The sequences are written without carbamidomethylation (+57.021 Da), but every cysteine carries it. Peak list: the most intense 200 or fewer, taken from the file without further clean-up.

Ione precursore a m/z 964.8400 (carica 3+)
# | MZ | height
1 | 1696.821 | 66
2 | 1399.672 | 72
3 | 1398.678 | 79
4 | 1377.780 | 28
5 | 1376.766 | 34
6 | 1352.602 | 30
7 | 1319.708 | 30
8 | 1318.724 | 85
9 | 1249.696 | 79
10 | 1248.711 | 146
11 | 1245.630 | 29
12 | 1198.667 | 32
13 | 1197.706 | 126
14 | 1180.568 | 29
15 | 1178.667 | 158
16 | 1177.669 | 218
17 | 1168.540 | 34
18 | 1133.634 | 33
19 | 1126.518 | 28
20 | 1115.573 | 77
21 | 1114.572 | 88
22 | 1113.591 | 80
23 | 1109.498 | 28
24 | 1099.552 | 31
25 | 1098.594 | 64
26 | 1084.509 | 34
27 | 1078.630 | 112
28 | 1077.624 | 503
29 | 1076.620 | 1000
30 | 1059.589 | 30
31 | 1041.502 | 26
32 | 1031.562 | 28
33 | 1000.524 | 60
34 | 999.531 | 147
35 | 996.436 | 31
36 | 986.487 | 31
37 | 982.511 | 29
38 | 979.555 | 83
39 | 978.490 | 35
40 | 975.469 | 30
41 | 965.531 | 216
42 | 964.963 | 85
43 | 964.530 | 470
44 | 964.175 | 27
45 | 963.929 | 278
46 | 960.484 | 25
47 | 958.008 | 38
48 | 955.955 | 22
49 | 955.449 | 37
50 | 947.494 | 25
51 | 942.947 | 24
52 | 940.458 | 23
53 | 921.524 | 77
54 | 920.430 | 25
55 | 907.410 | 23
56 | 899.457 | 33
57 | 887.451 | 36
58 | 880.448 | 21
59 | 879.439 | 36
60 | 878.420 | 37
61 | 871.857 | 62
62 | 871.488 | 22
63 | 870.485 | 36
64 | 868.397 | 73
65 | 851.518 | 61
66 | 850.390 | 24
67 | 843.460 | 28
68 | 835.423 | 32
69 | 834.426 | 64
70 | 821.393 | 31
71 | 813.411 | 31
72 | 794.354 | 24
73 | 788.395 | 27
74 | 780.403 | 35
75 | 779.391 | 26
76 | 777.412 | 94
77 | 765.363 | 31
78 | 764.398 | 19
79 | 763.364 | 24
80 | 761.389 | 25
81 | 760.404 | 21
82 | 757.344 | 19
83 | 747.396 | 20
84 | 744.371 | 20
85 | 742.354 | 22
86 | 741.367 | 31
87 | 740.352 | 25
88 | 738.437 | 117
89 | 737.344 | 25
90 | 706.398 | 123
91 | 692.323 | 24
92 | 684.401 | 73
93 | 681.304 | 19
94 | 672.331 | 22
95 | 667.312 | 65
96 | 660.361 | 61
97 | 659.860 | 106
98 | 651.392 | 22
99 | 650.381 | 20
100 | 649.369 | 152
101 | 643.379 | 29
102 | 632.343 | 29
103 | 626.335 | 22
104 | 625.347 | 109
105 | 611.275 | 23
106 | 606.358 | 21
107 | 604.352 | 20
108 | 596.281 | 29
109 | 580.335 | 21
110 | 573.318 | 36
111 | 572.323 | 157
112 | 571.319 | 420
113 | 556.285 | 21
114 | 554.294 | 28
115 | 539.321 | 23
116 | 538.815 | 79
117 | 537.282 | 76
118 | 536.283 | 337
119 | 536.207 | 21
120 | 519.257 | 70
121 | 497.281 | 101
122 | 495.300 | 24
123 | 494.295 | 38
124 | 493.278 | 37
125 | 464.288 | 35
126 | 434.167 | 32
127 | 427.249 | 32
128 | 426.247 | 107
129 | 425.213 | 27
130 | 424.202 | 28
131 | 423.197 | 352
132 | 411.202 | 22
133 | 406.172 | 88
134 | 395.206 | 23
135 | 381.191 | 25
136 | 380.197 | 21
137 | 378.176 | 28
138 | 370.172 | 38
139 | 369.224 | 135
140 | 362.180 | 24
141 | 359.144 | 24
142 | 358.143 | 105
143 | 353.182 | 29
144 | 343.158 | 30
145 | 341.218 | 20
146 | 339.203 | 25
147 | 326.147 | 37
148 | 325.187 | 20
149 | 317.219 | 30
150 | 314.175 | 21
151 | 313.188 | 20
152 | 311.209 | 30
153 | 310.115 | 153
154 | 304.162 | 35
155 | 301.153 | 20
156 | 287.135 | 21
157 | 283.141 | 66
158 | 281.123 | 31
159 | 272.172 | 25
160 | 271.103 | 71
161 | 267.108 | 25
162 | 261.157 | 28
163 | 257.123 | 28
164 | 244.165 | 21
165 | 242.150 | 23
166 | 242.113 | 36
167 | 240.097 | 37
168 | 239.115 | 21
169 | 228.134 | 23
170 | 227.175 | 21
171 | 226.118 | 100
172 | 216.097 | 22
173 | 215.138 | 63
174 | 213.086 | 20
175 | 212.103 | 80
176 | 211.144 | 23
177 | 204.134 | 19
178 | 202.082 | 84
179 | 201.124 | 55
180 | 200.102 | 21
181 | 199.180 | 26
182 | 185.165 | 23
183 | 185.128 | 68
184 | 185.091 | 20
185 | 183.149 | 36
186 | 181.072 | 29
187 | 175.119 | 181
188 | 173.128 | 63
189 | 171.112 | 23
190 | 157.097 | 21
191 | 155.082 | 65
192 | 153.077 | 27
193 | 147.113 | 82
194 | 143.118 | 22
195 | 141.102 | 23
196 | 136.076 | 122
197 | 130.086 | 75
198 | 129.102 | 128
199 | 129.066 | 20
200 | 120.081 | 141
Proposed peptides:
#1 (+43.01)-HELLLGAGSGPGAGQQQATPGALLQAGPPR | 99%
Formula: C124H202N40O40
Precursor error: -0.7 ppm
Explained intensity: 46%
From protein: U5 small nuclear ribonucleoprotein 40 kDa protein (SNRNP40, Q96DI7)
Organism: Homo sapiens
Interpreted peaks: y1+ 175.12; y2+ 272.17; y3+ 369.22; y4+ 426.25; y5+ 497.28; y6+ 625.35; y7+ 738.44; y8+ 851.52; y10+ 979.56; y11+ 1076.62; y11++ 538.82; y12+ 1177.67; y13+ 1248.71; y14+ 1376.77; y20++ 958.01; b1+ 181.07; b2+ 310.12; b3+ 423.20; b3++ 212.10; b4+ 536.28; b5+ 649.37; b5++ 325.19; b6+ 706.40; b7+ 777.41; b10+ 978.49; y11-NH3+ 1059.59; y12-H2O++ 580.34; y25-H2O++ 1113.59; b10-H2O+ 960.48; b12-H2O+ 1114.57; a1+ 153.08; a3+ 395.21; int GA 129.07; int LG-CO 143.12; int GP 155.08; int LG 171.11; int AL 185.13; int LL-CO 199.18; int QA 200.10; int GSG 202.08; int AGS 216.10; int PGA 226.12; int LL 227.18; int SGP 242.11; int LQ 242.15; int QQ 257.12; int GPGA 283.14; int QAT 301.15; int LQA 313.19; int PGAL 339.20; int PGAGQ 411.20; b3+ 13C 424.20; y4+ 13C 427.25; b4+ 13C 537.28; y11++ 13C 539.32; y11+ 13C 1077.62; y11+ 13C2 1078.63; b12-H2O+ 13C 1115.57; y12+ 13C 1178.67; y14+ 13C 1377.78

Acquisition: Organism of origin: Homo sapiens. Recorded for this sample: run type: fraction series; strain: HEK293; material: cells; dose: 250 µg peptide; fraction: 04. Digestion of the proteins employed trypsin. Fragmented by HCD.